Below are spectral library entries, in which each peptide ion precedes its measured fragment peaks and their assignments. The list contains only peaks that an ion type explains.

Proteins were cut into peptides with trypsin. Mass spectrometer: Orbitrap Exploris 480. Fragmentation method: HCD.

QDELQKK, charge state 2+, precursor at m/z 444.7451
101.071 [0.117] a1, 101.108 [0.043] Imm-K, 102.056 [0.090] Imm-E,
129.103 [0.595] y1-H2O, 130.087 [0.188] y1-NH3, 147.114 [0.402] y1,
227.068 [0.096] b2-NH3, 242.150 [0.038] internal LQ, 257.164 [0.035] internal QK,
257.197 [0.057] y2-H2O, 275.209 [0.149] y2, 314.197 [0.083] y5-H2O 2+,
355.124 [0.036] b3-H2O, 356.113 [0.063] b3-NH3, 385.261 [0.043] y3-H2O,
386.244 [0.093] y3-NH3, 403.272 [0.034] y3, 435.740 [0.571] precursor-H2O 2+,
436.234 [1.000] precursor-NH3 2+, 468.214 [0.072] b4-H2O, 469.200 [0.042] b4-NH3,
486.228 [0.039] b4, 516.353 [0.098] y4, 596.271 [0.079] b5-H2O,
627.381 [0.033] y5-H2O, 628.379 [0.045] y5-NH3, 645.397 [0.104] y5,
724.369 [0.078] b6-H2O, 742.378 [0.036] b6, 760.423 [0.091] y6
Probability: 99%

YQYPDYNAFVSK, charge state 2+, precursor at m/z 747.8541
120.082 [0.172] Imm-F, 129.103 [0.524] y1-H2O, 136.076 [1.000] Imm-Y,
147.114 [0.149] y1, 234.148 [0.146] y2, 264.137 [0.090] a2,
275.105 [0.216] b2-NH3, 292.131 [1.000] b2, 520.761 [0.088] y9 2+,
561.232 [0.088] internal PDYNA, 602.299 [0.134] y10 2+, 665.367 [0.149] y6,
828.426 [0.228] y7, 943.455 [0.144] y8, 1040.506 [0.614] y9,
1203.569 [0.338] y10
Probability: 99%

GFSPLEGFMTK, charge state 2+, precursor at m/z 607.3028
102.056 [0.092] Imm-E, 120.081 [0.396] Imm-F, 129.103 [0.443] y1-H2O,
130.087 [0.094] y1-NH3, 147.114 [0.127] y1, 177.103 [0.764] a2,
205.098 [0.607] b2, 248.162 [0.153] y2, 292.131 [0.149] b3,
300.158 [0.113] internal LEG, 379.206 [0.116] y3, 461.740 [1.000] y8 2+,
496.253 [0.198] y9-H2O 2+, 505.256 [0.238] y9 2+, 583.293 [0.351] y5,
694.327 [0.115] y6-H2O, 712.335 [0.605] y6, 825.425 [0.435] y7,
922.478 [0.755] y8, 1009.495 [0.324] y9
Probability: 99%